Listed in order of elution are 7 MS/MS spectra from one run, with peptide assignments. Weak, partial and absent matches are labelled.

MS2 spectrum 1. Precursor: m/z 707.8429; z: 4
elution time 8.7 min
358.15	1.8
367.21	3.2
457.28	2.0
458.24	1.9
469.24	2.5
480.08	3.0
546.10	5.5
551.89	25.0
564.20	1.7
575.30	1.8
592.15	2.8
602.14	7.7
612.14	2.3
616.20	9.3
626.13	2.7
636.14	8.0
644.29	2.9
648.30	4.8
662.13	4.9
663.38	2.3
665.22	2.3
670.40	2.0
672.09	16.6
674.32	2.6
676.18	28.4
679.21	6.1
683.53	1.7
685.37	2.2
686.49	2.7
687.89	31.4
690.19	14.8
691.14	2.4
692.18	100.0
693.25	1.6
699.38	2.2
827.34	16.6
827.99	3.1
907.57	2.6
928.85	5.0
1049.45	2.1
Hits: unidentified

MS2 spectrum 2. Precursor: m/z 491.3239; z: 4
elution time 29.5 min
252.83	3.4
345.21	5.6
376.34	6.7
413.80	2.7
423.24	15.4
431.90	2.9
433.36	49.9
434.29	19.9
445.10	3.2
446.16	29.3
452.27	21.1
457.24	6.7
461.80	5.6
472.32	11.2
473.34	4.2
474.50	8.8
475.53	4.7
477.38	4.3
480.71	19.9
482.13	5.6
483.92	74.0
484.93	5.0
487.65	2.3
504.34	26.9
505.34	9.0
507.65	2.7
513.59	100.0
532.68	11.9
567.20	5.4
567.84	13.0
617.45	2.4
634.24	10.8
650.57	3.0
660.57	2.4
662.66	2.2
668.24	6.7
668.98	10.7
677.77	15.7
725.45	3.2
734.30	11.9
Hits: not identified

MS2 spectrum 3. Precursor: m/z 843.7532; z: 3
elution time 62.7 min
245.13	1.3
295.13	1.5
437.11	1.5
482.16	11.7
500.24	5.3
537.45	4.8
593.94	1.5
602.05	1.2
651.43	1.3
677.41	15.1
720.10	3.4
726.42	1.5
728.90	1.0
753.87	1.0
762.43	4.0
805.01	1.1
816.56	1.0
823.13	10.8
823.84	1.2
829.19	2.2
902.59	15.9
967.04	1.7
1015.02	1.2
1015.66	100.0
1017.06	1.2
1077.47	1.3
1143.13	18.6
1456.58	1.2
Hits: no peptide assigned

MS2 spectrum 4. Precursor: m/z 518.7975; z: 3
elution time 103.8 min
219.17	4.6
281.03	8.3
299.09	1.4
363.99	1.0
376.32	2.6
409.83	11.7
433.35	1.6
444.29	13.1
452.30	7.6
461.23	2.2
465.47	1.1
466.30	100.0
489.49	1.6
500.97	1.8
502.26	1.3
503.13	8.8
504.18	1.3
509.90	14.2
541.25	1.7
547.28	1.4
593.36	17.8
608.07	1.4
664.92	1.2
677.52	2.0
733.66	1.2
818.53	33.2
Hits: no confident match

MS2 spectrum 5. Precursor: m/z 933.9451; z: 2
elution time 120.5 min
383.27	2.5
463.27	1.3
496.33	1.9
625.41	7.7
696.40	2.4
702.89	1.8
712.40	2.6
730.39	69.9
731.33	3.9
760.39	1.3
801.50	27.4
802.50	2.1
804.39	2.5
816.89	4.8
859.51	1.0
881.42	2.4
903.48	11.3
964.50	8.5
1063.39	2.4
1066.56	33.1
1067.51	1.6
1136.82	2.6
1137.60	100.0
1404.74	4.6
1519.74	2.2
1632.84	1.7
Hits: no peptide assigned

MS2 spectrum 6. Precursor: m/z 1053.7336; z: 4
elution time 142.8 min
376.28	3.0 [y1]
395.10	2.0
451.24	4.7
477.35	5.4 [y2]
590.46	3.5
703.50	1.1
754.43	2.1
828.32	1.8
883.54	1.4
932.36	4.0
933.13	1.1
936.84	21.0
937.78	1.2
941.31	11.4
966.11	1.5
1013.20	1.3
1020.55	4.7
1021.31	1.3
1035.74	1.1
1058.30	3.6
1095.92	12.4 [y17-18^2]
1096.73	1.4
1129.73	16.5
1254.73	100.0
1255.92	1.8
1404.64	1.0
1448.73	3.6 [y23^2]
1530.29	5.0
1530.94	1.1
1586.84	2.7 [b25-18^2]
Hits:
1. [+42.0106]-MADIDNK[+229.1629]EQSELDQDLDDVEEVEEEETGEETK[+229.1629]: 90%
Molecular formula: C167[13C]8H277N39[15N]2O76S
Mass error: +1.2 ppm
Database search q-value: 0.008
Order not shown by the fragments: M1-Q9, S10-E30

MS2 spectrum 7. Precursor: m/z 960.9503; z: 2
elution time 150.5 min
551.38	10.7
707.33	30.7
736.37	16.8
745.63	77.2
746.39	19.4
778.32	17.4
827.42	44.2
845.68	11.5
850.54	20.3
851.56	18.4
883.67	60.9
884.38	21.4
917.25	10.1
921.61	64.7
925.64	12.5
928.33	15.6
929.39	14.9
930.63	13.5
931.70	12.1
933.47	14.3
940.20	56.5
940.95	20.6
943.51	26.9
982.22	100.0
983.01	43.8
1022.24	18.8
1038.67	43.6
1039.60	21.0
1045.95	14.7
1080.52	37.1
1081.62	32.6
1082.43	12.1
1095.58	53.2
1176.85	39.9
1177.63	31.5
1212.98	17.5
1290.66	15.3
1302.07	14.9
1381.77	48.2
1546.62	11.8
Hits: unidentified

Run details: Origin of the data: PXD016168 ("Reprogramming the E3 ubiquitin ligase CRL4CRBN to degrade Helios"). The sample analysed here came from Homo sapiens. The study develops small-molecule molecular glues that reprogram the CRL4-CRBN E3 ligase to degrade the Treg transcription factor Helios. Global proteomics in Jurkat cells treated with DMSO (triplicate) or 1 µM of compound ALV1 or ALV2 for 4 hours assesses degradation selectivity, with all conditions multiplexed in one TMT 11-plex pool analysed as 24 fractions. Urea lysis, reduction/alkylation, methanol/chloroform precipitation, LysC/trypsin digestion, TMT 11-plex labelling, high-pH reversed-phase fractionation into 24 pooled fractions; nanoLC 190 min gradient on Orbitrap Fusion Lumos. Conditions of this sample: run type: fraction series; strain: Jurkat; material: cells; health: T-cell acute lymphoblastic leukemia cell line; time: 4 hours; tmt channels: vehicle (DMSO) x3, ALV1 1 µM, ALV2 1 µM; fraction: 9. Protease: trypsin. Fragmentation was carried out by CID, with Orbitrap Fusion Lumos as the instrument. Fragments were measured at unit resolution, so match them within 0.5 m/z.